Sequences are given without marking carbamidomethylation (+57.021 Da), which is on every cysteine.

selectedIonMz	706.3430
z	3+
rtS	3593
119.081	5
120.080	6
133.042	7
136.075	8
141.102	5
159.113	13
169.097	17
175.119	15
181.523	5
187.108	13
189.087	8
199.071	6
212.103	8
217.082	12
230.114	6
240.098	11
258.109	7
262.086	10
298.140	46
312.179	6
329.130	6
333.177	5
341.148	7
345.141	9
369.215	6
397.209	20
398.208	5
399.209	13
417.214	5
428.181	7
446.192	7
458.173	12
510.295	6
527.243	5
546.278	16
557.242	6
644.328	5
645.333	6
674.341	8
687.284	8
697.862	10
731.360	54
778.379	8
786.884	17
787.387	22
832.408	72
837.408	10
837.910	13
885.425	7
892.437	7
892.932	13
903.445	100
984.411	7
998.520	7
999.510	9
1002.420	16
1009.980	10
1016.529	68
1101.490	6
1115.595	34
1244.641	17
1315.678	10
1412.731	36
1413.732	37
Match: VSEQTCPAEVLATGQFSHR
Est. probability: 0.99
Calculated monoisotopic mass: 2116.0008 Da
Explained intensity: 89%
Backbone bonds with an ion: 16 of 18
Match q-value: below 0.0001
From protein: Cysteine repeat modular protein B (TGRH88_015880, A0A7J6KC99)
Species: Toxoplasma gondii
Measured neutral mass: 2116.007 Da
Order not fixed by the main ion series: V1-S2, E3-Q4
Ions assigned:
y8 903.45
y7 832.41
y9 1016.53
y6 731.36
b3-H2O 298.14
y13 isotope 1413.73
y13 1412.73
y10 1115.60
y14++ isotope 787.39
internal PAEV 397.21
y14++ 786.88
b2-H2O 169.10
y11 1244.64
b9 1002.42
y4 546.28
y1 175.12
a2 159.11
y16-NH3++ 892.93
b2 187.11
y3 399.21
y15++ isotope 837.91
internal SE 217.08
internal CPAE 458.17
internal EQ-H2O 240.10
y15++ 837.41
internal TC 262.09
y13-H2O++ 697.86
y12 1315.68
internal SEQ 345.14
y9-NH3 999.51
b6-H2O 687.28
internal SE-CO 189.09
internal QT-H2O 212.10
y5 674.34
y9-H2O 998.52
immonium C(cam) 133.04
y16-H2O++ 892.44
internal SEQT 446.19
internal EQ 258.11
b9-H2O 984.41
internal QT 230.11
internal PAEVL 510.30
internal CPA 329.13
b10 1101.49
internal SE-H2O 199.07
y2 312.18
immonium F 120.08
b5-H2O 527.24

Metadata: Sample origin: Toxoplasma gondii ME49. Experimental condition: strain: ME49; extract: in-gel tryptic digest. Cleaved with trypsin. Mass spectrometer: Orbitrap Eclipse.